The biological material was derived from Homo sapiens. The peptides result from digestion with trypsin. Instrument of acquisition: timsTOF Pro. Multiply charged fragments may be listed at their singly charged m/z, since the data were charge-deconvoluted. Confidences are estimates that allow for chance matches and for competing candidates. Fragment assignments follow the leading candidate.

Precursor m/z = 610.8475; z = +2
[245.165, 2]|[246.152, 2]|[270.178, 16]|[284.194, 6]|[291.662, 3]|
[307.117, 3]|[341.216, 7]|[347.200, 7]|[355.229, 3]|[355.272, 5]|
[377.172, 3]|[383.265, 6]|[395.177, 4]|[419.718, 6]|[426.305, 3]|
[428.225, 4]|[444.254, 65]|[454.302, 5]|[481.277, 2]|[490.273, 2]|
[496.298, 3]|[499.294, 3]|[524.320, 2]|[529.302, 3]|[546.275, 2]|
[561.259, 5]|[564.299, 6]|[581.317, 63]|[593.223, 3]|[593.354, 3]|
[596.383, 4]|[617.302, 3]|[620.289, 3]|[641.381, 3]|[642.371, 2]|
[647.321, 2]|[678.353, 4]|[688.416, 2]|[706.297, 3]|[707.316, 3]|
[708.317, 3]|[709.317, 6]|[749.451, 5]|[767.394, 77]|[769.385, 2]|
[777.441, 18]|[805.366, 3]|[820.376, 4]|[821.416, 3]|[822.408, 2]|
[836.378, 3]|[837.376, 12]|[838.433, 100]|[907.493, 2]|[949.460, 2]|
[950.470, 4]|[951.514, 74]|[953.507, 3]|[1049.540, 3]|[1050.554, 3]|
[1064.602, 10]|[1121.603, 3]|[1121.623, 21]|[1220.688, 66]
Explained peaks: y2 at 246.152, y3 at 347.200, y4 at 444.254, y5 at 581.317, y6 at 767.394, y7 at 838.433, y7^2 at 419.718, y8 at 951.514, y9 at 1064.602, y10 at 1121.623, b3 at 270.178, b4 at 383.265, b5 at 454.302, b7 at 777.441, y5-NH3 at 564.299, y7-NH3 at 821.416, a4 at 355.272, a5 at 426.305, precursor at 1220.688
Likeliest peptide: VGIIAWHPTAR, 99%
Elemental formula: C57H89N17O13 | Mass error: -1.7 ppm | Protein match: Coronin-1B (CORO1B, Q9BR76) | Protein's organism: Homo sapiens | Order not shown by the fragments: A10-R11